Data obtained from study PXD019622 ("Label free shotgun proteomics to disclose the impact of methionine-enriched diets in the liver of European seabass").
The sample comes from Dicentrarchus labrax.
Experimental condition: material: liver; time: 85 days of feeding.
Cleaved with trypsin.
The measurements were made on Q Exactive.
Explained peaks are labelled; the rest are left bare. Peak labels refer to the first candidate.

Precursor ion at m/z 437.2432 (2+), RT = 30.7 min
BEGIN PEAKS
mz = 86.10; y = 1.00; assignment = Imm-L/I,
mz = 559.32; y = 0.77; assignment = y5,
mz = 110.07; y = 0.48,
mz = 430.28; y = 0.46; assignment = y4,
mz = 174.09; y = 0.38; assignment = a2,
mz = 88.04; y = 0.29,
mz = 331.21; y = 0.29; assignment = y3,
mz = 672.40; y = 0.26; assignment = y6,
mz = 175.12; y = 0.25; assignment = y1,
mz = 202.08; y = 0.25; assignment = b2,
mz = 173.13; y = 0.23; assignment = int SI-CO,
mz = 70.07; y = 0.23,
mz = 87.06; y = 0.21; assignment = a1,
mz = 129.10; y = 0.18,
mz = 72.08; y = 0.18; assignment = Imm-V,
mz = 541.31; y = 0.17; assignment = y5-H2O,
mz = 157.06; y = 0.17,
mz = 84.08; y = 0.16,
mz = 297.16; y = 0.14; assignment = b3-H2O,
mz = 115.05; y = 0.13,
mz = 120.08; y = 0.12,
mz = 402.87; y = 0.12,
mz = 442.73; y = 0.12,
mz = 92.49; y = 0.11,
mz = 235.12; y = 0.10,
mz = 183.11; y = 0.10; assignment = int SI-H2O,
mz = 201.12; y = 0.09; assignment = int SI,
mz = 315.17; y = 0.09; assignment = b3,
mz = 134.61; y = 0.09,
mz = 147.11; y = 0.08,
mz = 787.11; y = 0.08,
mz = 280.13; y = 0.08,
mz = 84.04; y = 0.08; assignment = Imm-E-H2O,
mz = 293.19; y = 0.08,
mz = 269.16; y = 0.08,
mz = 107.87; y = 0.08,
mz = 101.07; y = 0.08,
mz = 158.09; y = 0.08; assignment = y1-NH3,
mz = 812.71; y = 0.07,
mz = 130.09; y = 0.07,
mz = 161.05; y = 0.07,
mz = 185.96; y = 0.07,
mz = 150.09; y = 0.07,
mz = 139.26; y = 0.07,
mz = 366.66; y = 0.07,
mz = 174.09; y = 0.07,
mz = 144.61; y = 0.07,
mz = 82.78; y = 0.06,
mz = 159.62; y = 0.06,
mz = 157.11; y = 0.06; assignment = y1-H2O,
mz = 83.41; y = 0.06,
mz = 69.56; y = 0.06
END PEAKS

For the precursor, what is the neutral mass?
M = (m/z − 1.00728) × 2 = 872.472 Da.

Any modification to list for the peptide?
None to report.

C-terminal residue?
Arginine, i.e. R.

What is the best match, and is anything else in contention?
NSIEVGVR
Certainty: 0.99
Lower-ranked matches: nothing close

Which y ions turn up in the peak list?
y1, y3, y4, y5 and y6.

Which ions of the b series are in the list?
b2 and b3.